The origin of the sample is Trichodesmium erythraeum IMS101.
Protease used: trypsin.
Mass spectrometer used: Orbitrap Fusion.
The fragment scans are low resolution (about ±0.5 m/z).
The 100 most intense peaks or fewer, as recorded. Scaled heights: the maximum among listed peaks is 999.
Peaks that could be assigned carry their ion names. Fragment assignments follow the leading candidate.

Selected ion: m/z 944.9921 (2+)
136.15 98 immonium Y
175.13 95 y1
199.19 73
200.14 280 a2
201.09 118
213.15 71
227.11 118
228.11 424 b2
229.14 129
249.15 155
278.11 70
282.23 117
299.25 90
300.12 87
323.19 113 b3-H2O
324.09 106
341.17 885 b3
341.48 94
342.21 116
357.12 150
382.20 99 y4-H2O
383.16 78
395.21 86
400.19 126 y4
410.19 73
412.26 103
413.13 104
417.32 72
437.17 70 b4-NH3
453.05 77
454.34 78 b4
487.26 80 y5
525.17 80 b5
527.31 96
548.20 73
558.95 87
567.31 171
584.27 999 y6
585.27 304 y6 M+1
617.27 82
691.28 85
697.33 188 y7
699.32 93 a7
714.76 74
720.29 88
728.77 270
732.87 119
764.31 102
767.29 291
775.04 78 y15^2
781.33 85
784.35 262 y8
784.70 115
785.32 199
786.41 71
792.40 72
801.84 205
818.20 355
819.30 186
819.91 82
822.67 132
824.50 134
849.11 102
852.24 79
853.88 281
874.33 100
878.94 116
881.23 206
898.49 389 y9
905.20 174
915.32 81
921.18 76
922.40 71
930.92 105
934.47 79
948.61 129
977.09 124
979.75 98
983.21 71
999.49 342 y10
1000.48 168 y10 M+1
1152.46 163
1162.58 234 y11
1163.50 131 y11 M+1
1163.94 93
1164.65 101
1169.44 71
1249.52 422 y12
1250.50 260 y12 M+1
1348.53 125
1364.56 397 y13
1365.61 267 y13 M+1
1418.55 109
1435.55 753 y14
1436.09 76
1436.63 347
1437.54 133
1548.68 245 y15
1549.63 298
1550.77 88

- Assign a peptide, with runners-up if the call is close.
  NLLLADSYTNSLPSGPAR (confident, 99%)